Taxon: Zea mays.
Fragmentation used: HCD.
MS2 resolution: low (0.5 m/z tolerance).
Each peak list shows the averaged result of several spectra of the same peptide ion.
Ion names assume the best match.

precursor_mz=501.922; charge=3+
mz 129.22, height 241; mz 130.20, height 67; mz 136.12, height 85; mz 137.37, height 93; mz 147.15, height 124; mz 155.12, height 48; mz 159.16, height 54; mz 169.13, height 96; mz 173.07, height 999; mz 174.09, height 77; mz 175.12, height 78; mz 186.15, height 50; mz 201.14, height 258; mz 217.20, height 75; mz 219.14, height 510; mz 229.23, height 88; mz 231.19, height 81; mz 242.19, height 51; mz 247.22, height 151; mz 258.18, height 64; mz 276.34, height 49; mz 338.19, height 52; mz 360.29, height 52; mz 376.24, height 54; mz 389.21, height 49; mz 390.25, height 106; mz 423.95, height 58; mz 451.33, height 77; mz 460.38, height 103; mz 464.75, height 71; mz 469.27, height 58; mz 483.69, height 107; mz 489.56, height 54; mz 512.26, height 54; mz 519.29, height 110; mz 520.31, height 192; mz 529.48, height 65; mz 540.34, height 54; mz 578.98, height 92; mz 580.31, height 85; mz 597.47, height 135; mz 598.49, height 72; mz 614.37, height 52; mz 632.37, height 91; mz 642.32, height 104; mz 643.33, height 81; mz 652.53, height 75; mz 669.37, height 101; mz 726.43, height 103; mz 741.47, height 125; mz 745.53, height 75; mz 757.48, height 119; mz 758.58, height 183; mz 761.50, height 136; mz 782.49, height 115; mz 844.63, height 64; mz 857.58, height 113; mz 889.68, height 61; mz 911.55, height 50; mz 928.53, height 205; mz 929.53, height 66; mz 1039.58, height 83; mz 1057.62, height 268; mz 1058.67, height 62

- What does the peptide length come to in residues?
  13 residues.

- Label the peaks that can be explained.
  173.07 is a2, 1057.62 is y9, 201.14 is b2, 129.22 is y1-H2O, 928.53 is y8, 520.31 is y9-H2O^2+, 597.47 is y5, 147.15 is y1, 857.58 is y7, 460.38 is y4, 726.43 is y6, 578.98 is y10^2+, 580.31 is y5-NH3, 1039.58 is y9-H2O, 652.53 is y11^2+, 464.75 is y8^2+, 929.53 is y8 isotope, 529.48 is y9^2+, 258.18 is y2-H2O, 1058.67 is y9 isotope, 911.55 is y8-NH3, 276.34 is y2

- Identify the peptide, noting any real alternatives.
  TVFVEAMEHAIEK
Chance of being right: 0.99

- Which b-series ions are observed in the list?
  b2.

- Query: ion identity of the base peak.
  The signal at m/z 173.07 corresponds to a2, namely the first 2 residues (TV), charge 1+, minus CO.

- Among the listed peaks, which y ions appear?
  y1, y2, y4, y5, y6, y7, y8, y9, y10 and y11.